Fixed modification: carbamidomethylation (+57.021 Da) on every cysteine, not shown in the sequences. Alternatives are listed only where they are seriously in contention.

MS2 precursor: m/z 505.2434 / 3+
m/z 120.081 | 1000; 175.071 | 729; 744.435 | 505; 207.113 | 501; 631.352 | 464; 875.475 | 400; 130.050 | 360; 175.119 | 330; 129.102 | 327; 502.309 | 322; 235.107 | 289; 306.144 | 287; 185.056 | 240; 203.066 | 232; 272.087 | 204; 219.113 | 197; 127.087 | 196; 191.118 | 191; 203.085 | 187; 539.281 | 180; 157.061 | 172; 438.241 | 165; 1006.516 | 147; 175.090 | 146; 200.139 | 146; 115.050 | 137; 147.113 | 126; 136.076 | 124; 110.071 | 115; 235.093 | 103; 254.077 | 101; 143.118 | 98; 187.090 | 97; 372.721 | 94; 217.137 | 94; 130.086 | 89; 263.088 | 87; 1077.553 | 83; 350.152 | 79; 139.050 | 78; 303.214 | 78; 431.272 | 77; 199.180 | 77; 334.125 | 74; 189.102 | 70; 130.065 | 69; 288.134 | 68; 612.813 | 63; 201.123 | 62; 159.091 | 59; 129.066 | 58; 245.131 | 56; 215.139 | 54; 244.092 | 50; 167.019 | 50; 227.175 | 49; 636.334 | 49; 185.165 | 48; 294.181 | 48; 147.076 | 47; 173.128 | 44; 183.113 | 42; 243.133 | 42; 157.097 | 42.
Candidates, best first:
1. DSSFAMMLEAQKR (confident)
Formula: C63H104N18O21S2
Calculated monoisotopic mass: 1512.7065 Da
Mass error: +1.2 ppm
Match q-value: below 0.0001
Taxon: Aliivibrio salmonicida
Interpreted peaks: F immonium 120.08, a2 175.07, internal AM-CO 175.09, y1 175.12, b2-H2O 185.06, internal FA-CO 191.12, b2 203.07, internal AM 203.09, internal SF-CO 207.11, internal LE-CO 215.14, internal ML-CO 217.14, internal FA 219.11, internal MM-CO 235.09, internal SF 235.11, internal LE 243.13, internal ML 245.13, internal MM 263.09, b3-H2O 272.09, internal SFA-H2O 288.13, y2 303.21, internal SFA 306.14, internal AMM 334.13, internal FAM 350.15, y6(2+) 372.72, y3 431.27, y7(2+) 438.24, y4 502.31, y9(2+) 539.28, y10(2+) 612.81, y5 631.35, y6 744.44, y7 875.48, y8 1006.52, y9 1077.55

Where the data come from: The sample originates from Aliivibrio salmonicida LFI1238. Sample details: strain: LFI1238; medium: minimal medium with 1% beta-chitin as sole carbon source; time: mid-exponential phase. Protease used: trypsin. Acquired on Q Exactive with HCD.